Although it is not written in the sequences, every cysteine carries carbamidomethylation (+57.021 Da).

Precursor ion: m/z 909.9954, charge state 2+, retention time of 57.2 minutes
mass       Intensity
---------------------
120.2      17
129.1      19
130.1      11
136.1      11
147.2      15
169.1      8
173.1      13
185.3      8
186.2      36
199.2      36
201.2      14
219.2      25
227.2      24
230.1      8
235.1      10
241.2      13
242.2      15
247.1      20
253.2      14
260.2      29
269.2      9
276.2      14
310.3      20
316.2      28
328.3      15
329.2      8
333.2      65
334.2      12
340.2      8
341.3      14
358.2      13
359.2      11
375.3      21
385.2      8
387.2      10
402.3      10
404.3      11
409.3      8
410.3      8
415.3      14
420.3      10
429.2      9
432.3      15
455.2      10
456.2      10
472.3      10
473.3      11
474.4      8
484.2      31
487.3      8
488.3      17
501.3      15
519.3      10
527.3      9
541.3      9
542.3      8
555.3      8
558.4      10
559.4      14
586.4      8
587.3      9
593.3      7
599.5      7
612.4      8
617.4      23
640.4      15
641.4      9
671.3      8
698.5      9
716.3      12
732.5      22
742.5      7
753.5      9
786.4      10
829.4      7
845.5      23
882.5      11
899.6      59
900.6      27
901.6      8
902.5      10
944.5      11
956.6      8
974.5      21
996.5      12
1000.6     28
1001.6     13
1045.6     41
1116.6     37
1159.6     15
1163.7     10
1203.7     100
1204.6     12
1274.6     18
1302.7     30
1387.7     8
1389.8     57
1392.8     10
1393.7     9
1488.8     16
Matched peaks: y1 +K 147.2; y2 +I 260.2; y4 +LV 472.3; y5 +S 559.4; y8 +PQD 899.6; y9 +T 1000.6; y10 +Y 1163.7; y12 +DN 1392.8; b2 +II 227.2; b3 +T 328.3; y1-H2O 129.1; y2-H2O 242.2; y3-H2O 341.3; b3-H2O 310.3; b4-H2O 409.3; b8-H2O 902.5; a2 199.2; Imm-Y 136.1; y8 isotope 900.6; y9 isotope 1001.6; y12 isotope 1393.7
Peptide call: IITVDNYTPQDSLVIK
ID confidence: 99%
Modified residues: none
Formula: C82H135N19O27
Precursor mass error: -0.7 ppm
Protein's organism: Exaiptasia diaphana
Neutral mass: 1817.976 Da
Residues the ladder does not order: D5-N6, P9-D11, L13-V14

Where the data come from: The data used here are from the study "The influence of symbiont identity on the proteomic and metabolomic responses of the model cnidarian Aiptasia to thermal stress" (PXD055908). The sample was taken from Exaiptasia diaphana. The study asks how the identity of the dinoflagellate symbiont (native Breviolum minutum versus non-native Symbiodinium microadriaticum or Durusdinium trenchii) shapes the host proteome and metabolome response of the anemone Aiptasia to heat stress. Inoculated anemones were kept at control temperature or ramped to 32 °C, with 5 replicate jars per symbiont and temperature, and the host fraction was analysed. Enzyme used for proteolysis: trypsin. Which instrument and fragmentation? Orbitrap Fusion Lumos and HCD. Fragment m/z values are accurate only to about 0.5.